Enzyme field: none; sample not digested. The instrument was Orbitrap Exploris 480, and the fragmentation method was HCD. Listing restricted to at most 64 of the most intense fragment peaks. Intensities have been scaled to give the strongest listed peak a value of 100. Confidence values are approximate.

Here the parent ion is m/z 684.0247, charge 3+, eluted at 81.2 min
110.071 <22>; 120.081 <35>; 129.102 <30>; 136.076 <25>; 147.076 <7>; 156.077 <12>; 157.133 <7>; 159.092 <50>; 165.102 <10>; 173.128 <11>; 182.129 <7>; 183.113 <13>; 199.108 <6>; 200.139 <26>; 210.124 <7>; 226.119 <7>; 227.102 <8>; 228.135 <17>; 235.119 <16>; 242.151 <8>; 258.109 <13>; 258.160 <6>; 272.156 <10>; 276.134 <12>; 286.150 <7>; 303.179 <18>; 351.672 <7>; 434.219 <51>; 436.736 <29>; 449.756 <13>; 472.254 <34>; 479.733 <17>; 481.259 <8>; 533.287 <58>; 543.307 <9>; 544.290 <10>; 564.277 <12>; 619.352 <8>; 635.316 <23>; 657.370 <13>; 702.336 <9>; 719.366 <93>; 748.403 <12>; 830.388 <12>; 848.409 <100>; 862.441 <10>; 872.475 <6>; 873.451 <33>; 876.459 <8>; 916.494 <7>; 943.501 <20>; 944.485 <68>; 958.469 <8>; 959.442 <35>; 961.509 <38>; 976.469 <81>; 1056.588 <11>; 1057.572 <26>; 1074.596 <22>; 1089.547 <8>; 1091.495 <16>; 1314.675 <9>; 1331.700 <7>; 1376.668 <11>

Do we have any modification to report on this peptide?
The answer is no.

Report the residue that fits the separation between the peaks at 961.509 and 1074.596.
The residue mass of leucine or isoleucine (L/I) is 113.084, which matches the gap of 113.087.

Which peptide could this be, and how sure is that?
QVVPHITDAIQEWVMRQ
How sure: 99%

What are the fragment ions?
110.07: imm. H, 147.08: y1, 159.09: imm. W, 200.14: a2, 210.12: b2-H2O, 228.14: b2, 235.12: internal PH, 242.15: internal IQ, 258.11: internal QE, 272.16: b5-H2O²⁺, 286.15: y2-NH3, 303.18: y2, 351.67: y5-NH3²⁺, 434.22: y3, 436.74: b8-H2O²⁺, 472.25: b9-H2O²⁺, 479.73: y7-H2O²⁺, 481.26: b9²⁺, 533.29: y4, 543.31: b5-H2O, 544.29: b5-NH3, 564.28: internal PHITD, 635.32: internal PHITDA, 657.37: b6-NH3, 702.34: y5-NH3, 719.37: y5, 848.41: y6, 862.44: y14²⁺, 873.45: b8-NH3, 943.50: b9-H2O, 944.49: b9-NH3, 959.44: y7-NH3, 961.51: b9, 976.47: y7, 1056.59: b10-H2O, 1057.57: b10-NH3, 1074.60: b10, 1089.55: y8, 1314.68: b12-NH3, 1331.70: b12, 1376.67: y11

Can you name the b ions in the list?
b2, b9, b10 and b12.

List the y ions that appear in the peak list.
y1, y2, y3, y4, y5, y6, y7, y8, y11 and y14.

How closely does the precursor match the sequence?
Calculated m/z 684.0228 implies an error of +2.8 ppm.

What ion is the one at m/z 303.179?
Assignment for m/z 303.179: y2, i.e. the last 2 residues (RQ), charge 1+.